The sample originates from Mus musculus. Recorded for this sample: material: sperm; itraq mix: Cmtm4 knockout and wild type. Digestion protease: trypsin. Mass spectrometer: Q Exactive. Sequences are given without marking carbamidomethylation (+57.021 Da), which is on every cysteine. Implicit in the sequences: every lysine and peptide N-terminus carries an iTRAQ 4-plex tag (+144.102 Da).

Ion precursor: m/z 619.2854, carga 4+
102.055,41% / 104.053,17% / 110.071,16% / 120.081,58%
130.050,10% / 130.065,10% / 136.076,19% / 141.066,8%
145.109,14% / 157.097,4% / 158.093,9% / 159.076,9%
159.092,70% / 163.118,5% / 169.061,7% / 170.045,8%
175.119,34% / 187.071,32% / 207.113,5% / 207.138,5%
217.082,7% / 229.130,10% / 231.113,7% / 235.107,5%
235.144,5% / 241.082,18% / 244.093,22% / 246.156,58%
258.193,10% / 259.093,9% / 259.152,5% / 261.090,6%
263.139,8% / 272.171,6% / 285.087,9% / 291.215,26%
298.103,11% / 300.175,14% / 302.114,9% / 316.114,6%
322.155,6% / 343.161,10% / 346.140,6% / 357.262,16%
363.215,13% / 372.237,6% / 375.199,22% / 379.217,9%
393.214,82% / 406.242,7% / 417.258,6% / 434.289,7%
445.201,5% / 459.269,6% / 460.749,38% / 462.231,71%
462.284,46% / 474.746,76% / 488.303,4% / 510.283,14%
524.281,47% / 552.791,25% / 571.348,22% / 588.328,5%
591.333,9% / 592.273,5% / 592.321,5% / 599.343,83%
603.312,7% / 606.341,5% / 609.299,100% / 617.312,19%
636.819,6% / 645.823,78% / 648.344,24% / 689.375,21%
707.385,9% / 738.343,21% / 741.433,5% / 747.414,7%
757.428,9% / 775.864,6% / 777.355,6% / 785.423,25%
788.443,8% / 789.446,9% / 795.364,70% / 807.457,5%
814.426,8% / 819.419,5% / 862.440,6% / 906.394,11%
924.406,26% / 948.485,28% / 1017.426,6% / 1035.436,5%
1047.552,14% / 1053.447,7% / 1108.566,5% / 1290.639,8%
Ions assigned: 175.12 y1 +R; 246.16 y2 +A; 375.20 y3 +E; 462.23 y4 +S; 609.30 y5 +F; 738.34 y6 +E; 795.36 y7 +G; 924.41 y8 +E; 1053.45 y9 +E; 363.22 b2 +AF; 462.28 b3 +V; 599.34 b4 +H; 300.18 b4²⁺; 785.42 b5 +W; 393.21 b5²⁺; 948.49 b6 +Y; 474.75 b6²⁺; 1047.55 b7 +V; 524.28 b7²⁺; 552.79 b8²⁺ +G; 617.31 b9²⁺ +E; 1290.64 b10 +G; 645.82 b10²⁺; 775.86 b12²⁺ +ME; 158.09 y1-NH3; 229.13 y2-NH3; 445.20 y4-NH3; 592.27 y5-NH3; 777.36 y7-H2O; 906.39 y8-H2O; 1035.44 y9-H2O; 636.82 b10-H2O²⁺; 434.29 a3; 571.35 a4; 757.43 a5; 157.10 VG internal; 159.08 GE-CO internal; 169.06 GE-H2O internal; 187.07 GE internal; 207.11 FS-CO internal; 217.08 SE internal; 235.11 FS internal; 235.14 YV-CO internal; 241.08 EE-H2O internal; 244.09 GEG internal; 259.09 EE internal; 261.09 ME internal; 263.14 YV internal; 298.10 EEG-H2O internal; 316.11 EEG internal; 343.16 VGEG internal; 102.06 E immonium; 104.05 M immonium; 110.07 H immonium; 120.08 F immonium; 136.08 Y immonium; 159.09 W immonium; 145.11 tag ion
Interpretation: AFVHWYVGEGMEEGEFSEAR (prob. 0.99)
PTMs: only the fixed ones
Elemental formula: C109[13C]3H156N27[15N]O34S
Error: -0.2 ppm
Cleavages seen: 18 of 19
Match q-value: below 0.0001
Residues whose order the peaks leave open: A1-F2